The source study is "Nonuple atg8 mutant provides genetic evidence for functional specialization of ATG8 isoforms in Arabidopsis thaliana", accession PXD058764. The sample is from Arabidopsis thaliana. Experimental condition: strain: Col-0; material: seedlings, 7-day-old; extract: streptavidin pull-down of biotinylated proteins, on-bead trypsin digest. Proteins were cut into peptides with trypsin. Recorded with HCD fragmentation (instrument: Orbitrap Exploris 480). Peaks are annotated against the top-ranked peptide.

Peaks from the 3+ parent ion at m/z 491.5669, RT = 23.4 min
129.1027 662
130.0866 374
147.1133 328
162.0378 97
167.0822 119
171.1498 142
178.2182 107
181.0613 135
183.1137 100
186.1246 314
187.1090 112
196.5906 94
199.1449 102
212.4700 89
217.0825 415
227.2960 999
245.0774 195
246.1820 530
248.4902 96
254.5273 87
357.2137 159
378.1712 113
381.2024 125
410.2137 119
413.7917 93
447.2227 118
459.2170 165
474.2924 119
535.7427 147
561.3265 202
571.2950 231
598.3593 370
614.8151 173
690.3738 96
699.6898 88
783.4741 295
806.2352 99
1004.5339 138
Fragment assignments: 147.1133 -> y1; 246.1820 -> y2; 474.2924 -> y4; 561.3265 -> y5; 690.3738 -> y6; 410.2137 -> y7 2+; 1004.5339 -> y9; 571.2950 -> y10 2+; 381.2024 -> y10 3+; 614.8151 -> y11 2+; 245.0774 -> b2; 129.1027 -> y1-H2O; 130.0866 -> y1-NH3; 357.2137 -> y3-H2O; 217.0825 -> a2
Interpretation: DESHGKEESVEVK
Certainty: very strong
Modified residues: none; Theoretical neutral mass: 1471.6791 Da; Matched intensity: 49%; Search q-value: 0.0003; Measured neutral mass: 1471.679 Da